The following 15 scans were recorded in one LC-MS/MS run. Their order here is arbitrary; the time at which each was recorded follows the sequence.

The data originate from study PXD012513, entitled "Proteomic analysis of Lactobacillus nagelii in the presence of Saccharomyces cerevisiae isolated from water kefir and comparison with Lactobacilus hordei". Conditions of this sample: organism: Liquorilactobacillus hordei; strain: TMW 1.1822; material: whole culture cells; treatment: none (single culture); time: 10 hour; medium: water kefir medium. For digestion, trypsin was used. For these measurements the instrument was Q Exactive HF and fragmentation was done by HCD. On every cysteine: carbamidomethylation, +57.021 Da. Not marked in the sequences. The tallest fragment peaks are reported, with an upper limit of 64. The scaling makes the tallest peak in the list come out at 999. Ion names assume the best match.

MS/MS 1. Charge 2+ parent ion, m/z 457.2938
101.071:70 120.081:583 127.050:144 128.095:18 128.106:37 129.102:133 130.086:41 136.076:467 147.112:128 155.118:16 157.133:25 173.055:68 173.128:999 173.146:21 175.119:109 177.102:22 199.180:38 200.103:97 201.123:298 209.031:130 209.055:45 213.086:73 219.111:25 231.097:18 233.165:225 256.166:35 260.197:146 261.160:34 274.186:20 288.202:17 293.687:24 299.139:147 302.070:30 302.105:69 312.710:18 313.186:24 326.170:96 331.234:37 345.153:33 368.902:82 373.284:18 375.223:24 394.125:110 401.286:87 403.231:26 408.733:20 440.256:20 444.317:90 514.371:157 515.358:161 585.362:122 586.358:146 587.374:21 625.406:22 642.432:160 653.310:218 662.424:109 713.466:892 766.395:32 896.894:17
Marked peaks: [(175.119, "y1+"), (288.202, "y2+"), (401.286, "y3+"), (514.371, "y4+"), (642.432, "y5+"), (713.466, "y6+"), (201.123, "b2+"), (625.406, "y5-NH3+"), (173.128, "a2+"), (313.186, "int(IAQ)"), (101.071, "imm(Q)")]
Interpretation: SIAQIILR (99%)
RT: 70.6 min

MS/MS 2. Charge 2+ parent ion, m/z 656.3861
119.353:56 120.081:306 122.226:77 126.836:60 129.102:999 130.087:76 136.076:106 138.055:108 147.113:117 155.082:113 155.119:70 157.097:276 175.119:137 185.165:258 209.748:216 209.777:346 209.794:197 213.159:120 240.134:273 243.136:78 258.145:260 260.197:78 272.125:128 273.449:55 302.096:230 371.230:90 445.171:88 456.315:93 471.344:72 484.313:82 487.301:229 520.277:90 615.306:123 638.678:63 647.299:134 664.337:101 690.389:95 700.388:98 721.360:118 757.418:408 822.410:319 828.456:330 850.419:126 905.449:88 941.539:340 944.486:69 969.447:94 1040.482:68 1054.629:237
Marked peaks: [(175.119, "y1+"), (757.418, "y7+"), (828.456, "y8+"), (941.539, "y9+"), (1054.629, "y10+"), (258.145, "b2+"), (371.230, "b3+"), (484.313, "b4+"), (240.134, "b2-H2O+"), (456.315, "a4+")]
Interpretation: KEILAGPDLLSR (99%)
RT: 71.4 min

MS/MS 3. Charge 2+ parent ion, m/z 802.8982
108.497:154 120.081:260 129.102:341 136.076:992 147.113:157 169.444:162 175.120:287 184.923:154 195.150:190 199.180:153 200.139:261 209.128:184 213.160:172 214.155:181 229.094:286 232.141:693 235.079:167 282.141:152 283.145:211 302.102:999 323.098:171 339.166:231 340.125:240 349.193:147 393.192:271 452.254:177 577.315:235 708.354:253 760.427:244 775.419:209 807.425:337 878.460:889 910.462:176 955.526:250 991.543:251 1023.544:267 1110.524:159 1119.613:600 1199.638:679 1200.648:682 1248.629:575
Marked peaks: [(175.120, "y1+"), (393.192, "y3+"), (577.315, "y5+"), (708.354, "y6+"), (807.425, "y7+"), (878.460, "y8+"), (991.543, "y9+"), (1119.613, "y10+"), (229.094, "b2+"), (340.125, "b3-NH3+")]
Interpretation: NNQEQLAVMALSMR (99%)
RT: 92.9 min

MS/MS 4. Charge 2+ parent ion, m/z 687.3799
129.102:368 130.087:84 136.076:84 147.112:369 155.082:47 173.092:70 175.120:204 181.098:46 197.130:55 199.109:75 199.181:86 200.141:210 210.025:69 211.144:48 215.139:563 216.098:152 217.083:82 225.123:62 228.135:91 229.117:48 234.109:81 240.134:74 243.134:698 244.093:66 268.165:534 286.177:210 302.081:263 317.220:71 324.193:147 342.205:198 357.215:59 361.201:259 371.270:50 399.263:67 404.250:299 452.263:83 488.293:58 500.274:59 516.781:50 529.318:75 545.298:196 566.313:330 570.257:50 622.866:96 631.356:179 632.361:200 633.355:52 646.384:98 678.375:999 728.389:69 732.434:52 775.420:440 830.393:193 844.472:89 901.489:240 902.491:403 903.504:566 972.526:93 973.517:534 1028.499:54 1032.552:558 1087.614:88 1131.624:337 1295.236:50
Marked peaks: [(147.112, "y1+"), (317.220, "y3+"), (404.250, "y4+"), (646.384, "y6+"), (775.420, "y7+"), (903.504, "y8+"), (452.263, "y8++"), (1032.552, "y9+"), (516.781, "y9++"), (1131.624, "y10+"), (566.313, "y10++"), (622.866, "y11++"), (243.134, "b2+"), (342.205, "b3+"), (728.389, "b6+"), (129.102, "y1-H2O+"), (130.087, "y1-NH3+"), (225.123, "b2-H2O+"), (324.193, "b3-H2O+"), (215.139, "a2+"), (678.375, "parent-H2O++"), (217.083, "int(ES)"), (229.117, "int(VE)"), (357.215, "int(VEK)"), (500.274, "int(EKEI)")]
Interpretation: ELVEKEIESGLK (99%)
Further peaks fit a co-eluting peptide: ATLIAGNVATAAAAR, 2+, precursor 685.89. Ions: b2+ 173.092, y1+ 175.120, b3+ 286.177, b4+ 399.263, y7+ 631.356, y10+ 901.489, y11+ 972.526
RT: 65.1 min

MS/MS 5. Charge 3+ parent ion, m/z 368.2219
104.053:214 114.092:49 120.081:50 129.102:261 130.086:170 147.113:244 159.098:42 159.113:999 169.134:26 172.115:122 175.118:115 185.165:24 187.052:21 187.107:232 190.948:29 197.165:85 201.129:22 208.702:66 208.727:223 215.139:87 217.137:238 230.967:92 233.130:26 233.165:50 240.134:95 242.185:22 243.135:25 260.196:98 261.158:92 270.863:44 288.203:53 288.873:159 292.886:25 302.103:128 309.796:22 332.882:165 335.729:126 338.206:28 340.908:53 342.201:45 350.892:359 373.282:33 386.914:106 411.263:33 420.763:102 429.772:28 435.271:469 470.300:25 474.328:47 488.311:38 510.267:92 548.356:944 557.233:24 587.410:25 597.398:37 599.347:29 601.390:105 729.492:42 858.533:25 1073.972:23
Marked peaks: [(147.113, "y1+"), (260.196, "y2+"), (373.282, "y3+"), (488.311, "y4+"), (601.390, "y5+"), (729.492, "y6+"), (858.533, "y7+"), (429.772, "y7++"), (129.102, "y1-H2O+"), (130.086, "y1-NH3+"), (470.300, "y4-H2O+"), (420.763, "y7-H2O++"), (217.137, "a2+"), (104.053, "imm(M)")]
Interpretation: MIEKIDLIK (99%)
RT: 66.9 min

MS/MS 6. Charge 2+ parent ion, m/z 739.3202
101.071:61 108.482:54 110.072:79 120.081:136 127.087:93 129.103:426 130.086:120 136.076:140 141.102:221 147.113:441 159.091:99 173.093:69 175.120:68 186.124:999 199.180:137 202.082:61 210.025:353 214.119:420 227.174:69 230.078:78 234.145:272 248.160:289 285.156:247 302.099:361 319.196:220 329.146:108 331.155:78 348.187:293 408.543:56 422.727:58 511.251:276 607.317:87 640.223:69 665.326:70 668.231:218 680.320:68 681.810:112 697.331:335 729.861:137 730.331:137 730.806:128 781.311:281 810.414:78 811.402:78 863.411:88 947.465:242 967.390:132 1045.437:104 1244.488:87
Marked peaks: [(147.113, "y1+"), (234.145, "y2+"), (348.187, "y3+"), (511.251, "y4+"), (697.331, "y5+"), (810.414, "y6+"), (947.465, "y7+"), (681.810, "y11++"), (668.231, "b6+"), (781.311, "b7+"), (967.390, "b8+"), (1244.488, "b10+"), (129.103, "y1-H2O+"), (130.086, "y1-NH3+"), (730.806, "parent-NH3++"), (110.072, "imm(H)"), (136.076, "imm(Y)"), (159.091, "imm(W)")]
Interpretation: DGDNEHLWYNSK (99%)
RT: 51.3 min

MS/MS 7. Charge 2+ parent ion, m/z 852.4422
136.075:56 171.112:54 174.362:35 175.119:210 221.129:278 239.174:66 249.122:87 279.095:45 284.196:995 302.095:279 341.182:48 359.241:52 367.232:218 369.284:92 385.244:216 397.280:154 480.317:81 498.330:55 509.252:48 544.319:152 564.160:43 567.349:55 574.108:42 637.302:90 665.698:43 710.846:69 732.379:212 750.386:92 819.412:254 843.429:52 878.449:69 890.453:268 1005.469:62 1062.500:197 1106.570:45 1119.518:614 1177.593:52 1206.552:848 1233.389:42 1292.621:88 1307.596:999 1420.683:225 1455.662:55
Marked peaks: [(175.119, "y1+"), (359.241, "y3+"), (544.319, "y5+"), (732.379, "y7+"), (819.412, "y8+"), (890.453, "y9+"), (1005.469, "y10+"), (1062.500, "y11+"), (1119.518, "y12+"), (1206.552, "y13+"), (1307.596, "y14+"), (1420.683, "y15+"), (710.846, "y15++"), (171.112, "b2+"), (284.196, "b3+"), (397.280, "b4+"), (498.330, "b5+"), (480.317, "b5-H2O+"), (567.349, "b6-H2O+"), (369.284, "a4+"), (843.429, "parent-H2O++"), (385.244, "int(GILT)")]
Interpretation: IGILTSGGDASGMNAAIR (99%)
RT: 79.3 min

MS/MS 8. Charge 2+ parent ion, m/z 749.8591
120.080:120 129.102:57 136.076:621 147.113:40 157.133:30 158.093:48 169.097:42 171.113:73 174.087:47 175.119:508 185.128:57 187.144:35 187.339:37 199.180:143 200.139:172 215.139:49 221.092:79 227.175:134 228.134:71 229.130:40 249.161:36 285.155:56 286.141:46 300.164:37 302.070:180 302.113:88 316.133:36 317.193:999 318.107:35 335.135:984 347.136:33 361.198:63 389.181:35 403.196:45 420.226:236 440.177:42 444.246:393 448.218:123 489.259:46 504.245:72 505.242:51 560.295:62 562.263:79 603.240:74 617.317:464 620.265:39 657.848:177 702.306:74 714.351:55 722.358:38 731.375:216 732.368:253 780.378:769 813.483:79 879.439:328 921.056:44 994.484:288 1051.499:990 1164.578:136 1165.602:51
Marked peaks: [(175.119, "y1+"), (361.198, "y2+"), (489.259, "y3+"), (560.295, "y4+"), (617.317, "y5+"), (780.378, "y6+"), (879.439, "y7+"), (994.484, "y8+"), (1051.499, "y9+"), (1164.578, "y10+"), (221.092, "b2+"), (335.135, "b3+"), (448.218, "b4+"), (505.242, "b5+"), (620.265, "b6+"), (158.093, "y1-NH3+"), (318.107, "b3-NH3+"), (603.240, "b6-NH3+"), (702.306, "b7-NH3+"), (420.226, "a4+"), (171.113, "int(LG)"), (200.139, "int(NL-CO)"), (228.134, "int(NL)"), (285.155, "int(GNL)"), (286.141, "int(LGD)"), (136.076, "imm(Y)")]
Interpretation: YGNLGDVYGAQWR (99%)
RT: 78.2 min

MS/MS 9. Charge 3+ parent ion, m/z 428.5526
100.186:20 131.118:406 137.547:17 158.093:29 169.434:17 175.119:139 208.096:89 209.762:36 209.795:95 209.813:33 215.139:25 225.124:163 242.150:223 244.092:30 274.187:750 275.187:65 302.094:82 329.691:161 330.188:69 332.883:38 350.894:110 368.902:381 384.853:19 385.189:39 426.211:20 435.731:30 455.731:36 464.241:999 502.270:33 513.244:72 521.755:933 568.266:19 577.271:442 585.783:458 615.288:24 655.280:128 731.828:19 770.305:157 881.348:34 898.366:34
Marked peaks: [(175.119, "y1+"), (274.187, "y2+"), (502.270, "y5+"), (329.691, "y6++"), (435.731, "y8++"), (464.241, "y9++"), (521.755, "y10++"), (585.783, "y11++"), (242.150, "b2+"), (158.093, "y1-NH3+"), (455.731, "y9-NH3++"), (513.244, "y10-NH3++"), (577.271, "y11-NH3++"), (225.124, "b2-NH3+"), (244.092, "int(QD)"), (426.211, "int(GPDR)")]
Interpretation: LQDGPDRGGNVR (99%)
RT: 24.3 min

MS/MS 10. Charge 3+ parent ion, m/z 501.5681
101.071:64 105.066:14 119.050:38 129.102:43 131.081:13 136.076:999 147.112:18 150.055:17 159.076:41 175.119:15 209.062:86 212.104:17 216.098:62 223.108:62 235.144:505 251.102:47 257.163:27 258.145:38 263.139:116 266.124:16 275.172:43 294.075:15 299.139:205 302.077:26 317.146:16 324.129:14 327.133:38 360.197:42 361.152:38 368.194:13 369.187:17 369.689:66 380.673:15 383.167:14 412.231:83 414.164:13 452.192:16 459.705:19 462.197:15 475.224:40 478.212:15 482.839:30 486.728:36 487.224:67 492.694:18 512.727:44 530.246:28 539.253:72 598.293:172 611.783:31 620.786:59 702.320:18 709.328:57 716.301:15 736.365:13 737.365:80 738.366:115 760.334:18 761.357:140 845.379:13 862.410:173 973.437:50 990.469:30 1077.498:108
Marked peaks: [(147.112, "y1+"), (275.172, "y2+"), (412.231, "y3+"), (598.293, "y5+"), (761.357, "y6+"), (862.410, "y7+"), (990.469, "y8+"), (1077.498, "y9+"), (539.253, "y9++"), (620.786, "y10++"), (702.320, "y11++"), (263.139, "b2+"), (129.102, "y1-H2O+"), (257.163, "y2-H2O+"), (258.145, "y2-NH3+"), (845.379, "y7-NH3+"), (973.437, "y8-NH3+"), (486.728, "y8-H2O++"), (487.224, "y8-NH3++"), (530.246, "y9-H2O++"), (611.783, "y10-H2O++"), (235.144, "a2+"), (216.098, "int(SQ)"), (223.108, "int(YS-CO)"), (251.102, "int(YS)"), (266.124, "int(HQ)"), (299.139, "int(YY-CO)"), (317.146, "int(SQT)"), (324.129, "int(GEH)"), (327.133, "int(YY)"), (414.164, "int(YYS)"), (452.192, "int(GEHQ)"), (101.071, "imm(Q)"), (136.076, "imm(Y)")]
Interpretation: VYYSQTYGEHQK (99%)
RT: 32.9 min

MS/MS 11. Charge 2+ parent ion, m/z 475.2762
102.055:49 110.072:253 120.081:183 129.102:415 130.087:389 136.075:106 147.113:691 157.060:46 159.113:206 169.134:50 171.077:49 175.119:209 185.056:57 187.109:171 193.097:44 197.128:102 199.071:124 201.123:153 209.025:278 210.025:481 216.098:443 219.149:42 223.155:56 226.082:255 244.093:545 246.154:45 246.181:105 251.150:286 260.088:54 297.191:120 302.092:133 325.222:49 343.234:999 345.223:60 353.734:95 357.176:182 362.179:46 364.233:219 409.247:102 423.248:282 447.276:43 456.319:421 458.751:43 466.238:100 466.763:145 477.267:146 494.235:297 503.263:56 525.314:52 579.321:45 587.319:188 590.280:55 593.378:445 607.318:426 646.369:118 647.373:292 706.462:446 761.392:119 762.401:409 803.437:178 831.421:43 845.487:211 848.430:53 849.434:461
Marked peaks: [(147.113, "y1+"), (246.181, "y2+"), (343.234, "y3+"), (456.319, "y4+"), (593.378, "y5+"), (297.191, "y5++"), (706.462, "y6+"), (353.734, "y6++"), (244.093, "b2+"), (357.176, "b3+"), (494.235, "b4+"), (607.318, "b5+"), (803.437, "b7+"), (129.102, "y1-H2O+"), (130.087, "y1-NH3+"), (325.222, "y3-H2O+"), (345.223, "y6-NH3++"), (409.247, "y7-H2O++"), (226.082, "b2-H2O+"), (216.098, "a2+"), (466.238, "a4+"), (579.321, "a5+"), (466.763, "parent-NH3++"), (169.134, "int(PV-CO)"), (197.128, "int(PV)"), (223.155, "int(LH-CO)"), (251.150, "int(LH)"), (364.233, "int(LHL)"), (102.055, "imm(E)"), (110.072, "imm(H)")]
Interpretation: NELHLPVK (99%)
RT: 51.4 min

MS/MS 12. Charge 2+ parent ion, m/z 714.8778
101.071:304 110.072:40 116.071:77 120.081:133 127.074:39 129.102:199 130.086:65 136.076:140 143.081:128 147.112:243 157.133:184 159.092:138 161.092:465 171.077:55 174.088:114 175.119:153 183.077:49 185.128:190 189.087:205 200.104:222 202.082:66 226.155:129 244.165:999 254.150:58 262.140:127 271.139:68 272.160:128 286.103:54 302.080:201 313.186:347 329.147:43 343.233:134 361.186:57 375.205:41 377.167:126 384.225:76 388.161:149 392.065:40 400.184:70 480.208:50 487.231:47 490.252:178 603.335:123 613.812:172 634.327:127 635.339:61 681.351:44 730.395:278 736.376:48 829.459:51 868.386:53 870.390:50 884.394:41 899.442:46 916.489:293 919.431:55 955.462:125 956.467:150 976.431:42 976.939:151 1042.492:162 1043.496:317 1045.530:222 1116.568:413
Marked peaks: [(147.112, "y1+"), (244.165, "y2+"), (343.233, "y3+"), (730.395, "y6+"), (829.459, "y7+"), (916.489, "y8+"), (1045.530, "y9+"), (1116.568, "y10+"), (185.128, "b2+"), (313.186, "b3+"), (384.225, "b4+"), (129.102, "y1-H2O+"), (130.086, "y1-NH3+"), (226.155, "y2-H2O+"), (613.812, "y11-H2O++"), (681.351, "b7-H2O+"), (157.133, "a2+"), (174.088, "int(SN-CO)"), (200.104, "int(AQ)"), (202.082, "int(SN)"), (271.139, "int(AQA)"), (329.147, "int(QAE)"), (388.161, "int(SNW)"), (400.184, "int(AQAE)"), (487.231, "int(VSNW)"), (101.071, "imm(Q)"), (159.092, "imm(W)")]
Interpretation: IAQAESVSNWVPK (99%)
Further peaks fit a co-eluting peptide: IGTISGYTPSFAGR, 2+, precursor 713.87. Ions: y1+ 175.119, b3+ 272.160, y6+ 634.327, y9+ 955.462, y10+ 1042.492
RT: 74.2 min

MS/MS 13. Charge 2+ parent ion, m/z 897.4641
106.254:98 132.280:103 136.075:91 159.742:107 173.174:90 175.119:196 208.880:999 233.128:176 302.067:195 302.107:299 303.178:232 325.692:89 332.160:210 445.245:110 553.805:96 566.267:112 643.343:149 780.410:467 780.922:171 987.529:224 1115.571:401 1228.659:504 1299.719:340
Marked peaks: [(175.119, "y1+"), (303.178, "y2+"), (987.529, "y8+"), (1115.571, "y9+"), (1228.659, "y10+"), (1299.719, "y11+"), (780.410, "y13++"), (332.160, "b3+"), (566.267, "b5+"), (445.245, "int(PYAL)"), (136.075, "imm(Y)")]
Interpretation: FSPYALQNNETLIQR (99%)
RT: 80.0 min

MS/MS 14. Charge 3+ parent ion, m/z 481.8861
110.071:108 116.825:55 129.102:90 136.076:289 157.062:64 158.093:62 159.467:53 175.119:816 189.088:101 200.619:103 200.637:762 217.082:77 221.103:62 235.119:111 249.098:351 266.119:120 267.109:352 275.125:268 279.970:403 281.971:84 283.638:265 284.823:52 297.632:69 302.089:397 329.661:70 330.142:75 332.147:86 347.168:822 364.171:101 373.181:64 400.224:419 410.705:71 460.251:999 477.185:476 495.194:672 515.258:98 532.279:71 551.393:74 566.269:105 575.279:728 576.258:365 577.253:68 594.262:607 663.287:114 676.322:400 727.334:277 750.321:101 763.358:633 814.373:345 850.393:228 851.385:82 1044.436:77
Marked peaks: [(175.119, "y1+"), (347.168, "y3+"), (460.251, "y4+"), (575.279, "y5+"), (676.322, "y6+"), (763.358, "y7+"), (850.393, "y8+"), (267.109, "b2+"), (495.194, "b5+"), (594.262, "b6+"), (297.632, "b6++"), (158.093, "y1-NH3+"), (330.142, "y3-NH3+"), (329.661, "y6-H2O++"), (373.181, "y7-H2O++"), (249.098, "b2-H2O+"), (477.185, "b5-H2O+"), (576.258, "b6-H2O+"), (663.287, "b7-H2O+"), (332.147, "b7-H2O++"), (750.321, "b8-H2O+"), (566.269, "a6+"), (189.088, "int(ST)"), (217.082, "int(TD)"), (110.071, "imm(H)")]
Interpretation: EHGGNVSSTDLGDR (99%)
RT: 28.7 min

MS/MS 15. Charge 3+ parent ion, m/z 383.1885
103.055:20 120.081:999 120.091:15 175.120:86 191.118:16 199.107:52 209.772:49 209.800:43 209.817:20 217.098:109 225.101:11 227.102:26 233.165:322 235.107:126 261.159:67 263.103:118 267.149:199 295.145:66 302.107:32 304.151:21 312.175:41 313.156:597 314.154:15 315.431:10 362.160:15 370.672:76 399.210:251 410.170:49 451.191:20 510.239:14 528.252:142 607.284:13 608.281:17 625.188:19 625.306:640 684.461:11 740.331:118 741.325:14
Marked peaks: [(175.120, "y1+"), (312.175, "y2+"), (399.210, "y3+"), (528.252, "y4+"), (625.306, "y5+"), (313.156, "y5++"), (740.331, "y6+"), (370.672, "y6++"), (261.159, "b2+"), (510.239, "y4-H2O+"), (608.281, "y5-NH3+"), (304.151, "y5-H2O++"), (362.160, "y6-NH3++"), (233.165, "a2+"), (199.107, "int(PE-CO)"), (227.102, "int(PE)"), (235.107, "int(FD-CO)"), (263.103, "int(FD)"), (267.149, "int(FF-CO)"), (295.145, "int(FF)"), (410.170, "int(FFD)"), (451.191, "int(PESH)"), (120.081, "imm(F)")]
Interpretation: LFFDPESHR (99%)
RT: 64.6 min